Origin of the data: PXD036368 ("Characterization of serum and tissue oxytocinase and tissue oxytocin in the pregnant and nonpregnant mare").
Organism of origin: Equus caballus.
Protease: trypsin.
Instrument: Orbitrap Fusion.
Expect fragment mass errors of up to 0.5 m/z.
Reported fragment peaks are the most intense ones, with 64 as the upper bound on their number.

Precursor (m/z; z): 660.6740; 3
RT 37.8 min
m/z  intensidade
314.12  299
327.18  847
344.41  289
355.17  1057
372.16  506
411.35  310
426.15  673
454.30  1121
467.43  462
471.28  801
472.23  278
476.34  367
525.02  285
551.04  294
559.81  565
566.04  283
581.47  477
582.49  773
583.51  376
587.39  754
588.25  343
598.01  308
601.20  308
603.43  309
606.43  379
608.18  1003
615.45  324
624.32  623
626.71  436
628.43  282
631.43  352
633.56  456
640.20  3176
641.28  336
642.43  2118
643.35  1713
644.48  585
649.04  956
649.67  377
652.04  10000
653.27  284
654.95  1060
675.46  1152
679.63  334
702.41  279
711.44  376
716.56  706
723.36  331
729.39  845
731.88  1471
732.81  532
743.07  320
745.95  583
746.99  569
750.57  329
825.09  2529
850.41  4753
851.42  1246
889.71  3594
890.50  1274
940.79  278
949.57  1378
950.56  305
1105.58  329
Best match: TTEWIDALVEPHQEALK, confident, 99%
Calculated mass: 1979.0000 Da; Mass error: +0.1 ppm; Intensity explained: 19%; Source protein: 3 beta-hydroxysteroid dehydrogenase/Delta 5-->4-isomerase (HSD3B, O46516); Location: 353-369; Species: Equus caballus; Observed mass: 1979.000 Da; Order taken from the database: D6-A7, L8-V9, E10-K17
Peak labels:
m/z 889.71: y15++
m/z 825.09: y14++
m/z 731.88: y13++
m/z 675.46: y12++
m/z 654.95: prec-H2O+++
m/z 582.49: y10++
m/z 476.34: y8++
m/z 631.43: b5